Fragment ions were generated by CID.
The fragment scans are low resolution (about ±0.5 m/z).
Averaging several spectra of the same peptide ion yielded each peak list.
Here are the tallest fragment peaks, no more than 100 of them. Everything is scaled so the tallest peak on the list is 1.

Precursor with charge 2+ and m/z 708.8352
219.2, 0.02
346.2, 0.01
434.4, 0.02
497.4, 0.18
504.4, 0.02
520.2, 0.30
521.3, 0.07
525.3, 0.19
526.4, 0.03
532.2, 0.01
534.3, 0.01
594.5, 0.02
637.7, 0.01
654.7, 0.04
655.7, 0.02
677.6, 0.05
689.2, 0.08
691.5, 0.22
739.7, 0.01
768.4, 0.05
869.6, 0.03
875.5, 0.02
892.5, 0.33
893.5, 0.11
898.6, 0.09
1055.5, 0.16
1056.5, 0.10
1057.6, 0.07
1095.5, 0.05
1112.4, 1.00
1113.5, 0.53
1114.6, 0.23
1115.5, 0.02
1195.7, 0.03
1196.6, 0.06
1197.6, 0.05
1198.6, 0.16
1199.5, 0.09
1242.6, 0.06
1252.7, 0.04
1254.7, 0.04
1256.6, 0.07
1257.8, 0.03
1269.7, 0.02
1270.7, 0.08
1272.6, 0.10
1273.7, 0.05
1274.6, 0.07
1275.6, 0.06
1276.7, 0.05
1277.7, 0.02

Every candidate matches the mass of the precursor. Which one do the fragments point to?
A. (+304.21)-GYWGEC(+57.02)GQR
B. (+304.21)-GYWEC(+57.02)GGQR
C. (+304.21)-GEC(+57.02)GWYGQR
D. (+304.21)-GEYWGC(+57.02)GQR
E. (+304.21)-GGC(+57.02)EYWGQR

Answer: A
Matched fragment ions of the b and y series: 8 for A, 6 for B, 4 for C, 6 for D and 4 for E.

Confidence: very strong
Peak assignments: y4 520.2, y7 892.5, y8 1055.5, b2 525.3, b4 768.4, b8 1242.6, y6-NH3 689.2, a2 497.4, a5 869.6, y4 isotope 521.3, b2 isotope 526.4, y7 isotope 893.5, y8 isotope 1056.5